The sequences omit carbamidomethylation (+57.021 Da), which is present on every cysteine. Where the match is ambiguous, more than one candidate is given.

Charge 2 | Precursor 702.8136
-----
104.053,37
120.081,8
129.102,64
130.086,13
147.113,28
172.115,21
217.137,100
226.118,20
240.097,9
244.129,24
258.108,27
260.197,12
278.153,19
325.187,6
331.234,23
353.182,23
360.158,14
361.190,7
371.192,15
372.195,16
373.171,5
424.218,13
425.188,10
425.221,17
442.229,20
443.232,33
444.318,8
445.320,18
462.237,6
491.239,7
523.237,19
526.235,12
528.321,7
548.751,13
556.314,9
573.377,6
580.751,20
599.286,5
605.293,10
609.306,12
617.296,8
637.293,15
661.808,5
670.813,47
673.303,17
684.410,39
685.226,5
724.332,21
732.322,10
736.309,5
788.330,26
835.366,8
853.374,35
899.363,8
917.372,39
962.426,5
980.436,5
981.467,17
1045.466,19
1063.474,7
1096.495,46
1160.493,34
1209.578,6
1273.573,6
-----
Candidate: MLDKEDFTM(ox)MK [fairly high, 90%] / MLDKEDFTMM(ox)K [very low, 5%]
The site of the modification is ambiguous.
Mods: oxidation on M9 | Matched intensity: 69% | Cleavages seen: 10 of 10 | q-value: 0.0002 | Order not fixed by the main ion series: none
What each peak is under the best match: 104.053 = imm M, 120.081 = imm F, 129.102 = y1-18, 130.086 = y1-17, 147.113 = y1, 217.137 = a2, 244.129 = internal-DK, 278.153 = y2, 360.158 = b3, 361.190 = y3-64, 373.171 = internal-DKE, 425.188 = y3, 462.237 = y4-64, 491.239 = y8-64^2+, 523.237 = y8^2+, 526.235 = y4, 548.751 = y9-64^2+, 580.751 = y9^2+, 599.286 = b5-18, 605.293 = y10-64^2+, 609.306 = y5-64, 617.296 = b5, 637.293 = y10^2+, 670.813 = p-64^2+, 673.303 = y5, 724.332 = y6-64, 732.322 = b6, 788.330 = y6, 853.374 = y7-64, 899.363 = y7-18, 917.372 = y7, 962.426 = b8-18, 980.436 = b8, 981.467 = y8-64, 1045.466 = y8, 1063.474 = b9-64, 1096.495 = y9-64, 1160.493 = y9, 1209.578 = y10-64, 1273.573 = y10

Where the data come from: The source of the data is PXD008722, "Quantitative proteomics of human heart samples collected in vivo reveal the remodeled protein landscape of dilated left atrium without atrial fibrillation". Organism of origin: Homo sapiens. Recorded for this sample: material: right atrium biopsy; clinical group: mitral valve regurgitation; fraction: 1. Digestion of the proteins employed trypsin. Spectra were acquired by HCD fragmentation; the instrument was Q Exactive.